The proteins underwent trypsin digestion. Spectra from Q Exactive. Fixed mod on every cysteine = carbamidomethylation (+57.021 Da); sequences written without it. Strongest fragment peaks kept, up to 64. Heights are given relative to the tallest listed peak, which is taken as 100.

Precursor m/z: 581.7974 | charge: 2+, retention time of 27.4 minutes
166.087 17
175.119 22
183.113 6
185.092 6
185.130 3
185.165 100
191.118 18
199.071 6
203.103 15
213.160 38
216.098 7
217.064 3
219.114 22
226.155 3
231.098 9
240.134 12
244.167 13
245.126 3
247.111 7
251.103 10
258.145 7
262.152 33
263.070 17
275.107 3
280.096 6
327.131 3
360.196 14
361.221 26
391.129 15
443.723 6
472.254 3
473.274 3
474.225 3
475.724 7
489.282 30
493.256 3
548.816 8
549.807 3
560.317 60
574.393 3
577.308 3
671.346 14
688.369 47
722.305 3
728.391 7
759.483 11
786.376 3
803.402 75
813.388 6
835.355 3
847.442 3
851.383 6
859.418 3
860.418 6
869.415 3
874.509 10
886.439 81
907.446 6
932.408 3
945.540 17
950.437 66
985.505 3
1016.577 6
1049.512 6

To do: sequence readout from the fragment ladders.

The uncharged mass of the precursor at m/z 581.7974 (2+) is 1161.580 Da.

y series, read from the C-terminus, beginning at water plus a proton (19.018):
y1 175.119: +156.101 = R
y2 262.152: +87.033 = S
y3 361.221: +99.069 = V
y4 489.282: +128.061 = Q
y5 560.317: +71.035 = A
y6 688.369: +128.052 = Q
y7 803.402: +115.033 = D
y8 950.437: +147.035 = M(+15.99)
y9 1049.512: +99.075 = V
How far from the last y ion to MH+? 113.08 = L/I

b-ion series, N-terminus onward, starting at 1.007 (a proton):
b2 213.160: +212.153 = a gap that may be L/I + V (this step gives no order)
b3 360.196: +147.036 = M(+15.99)

The matched peptide is LVM(ox)DQAQVSR, calculated mass 1161.581 Da. Caveat: nothing in these steps tells L from I.

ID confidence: fairly high, 90%
Peak annotations: 185.165 a(2) | 886.439 y(8)-CH4SO | 803.402 y(7) | 950.437 y(8) | 560.317 y(5) | 688.369 y(6) | 213.160 b(2) | 262.152 y(2) | 489.282 y(4) | 361.221 y(3) | 175.119 y(1) | 263.070 int(M(ox)D) | 391.129 int(M(ox)DQ) | 671.346 y(6)-NH3 | 360.196 b(3) | 475.724 y(8) 2+ | 247.111 int(VM(ox)) | 443.723 y(8)-CH4SO 2+ | 1049.512 y(9) | 786.376 y(7)-NH3 | 472.254 y(4)-NH3 | 245.126 y(2)-NH3 | 985.505 y(9)-CH4SO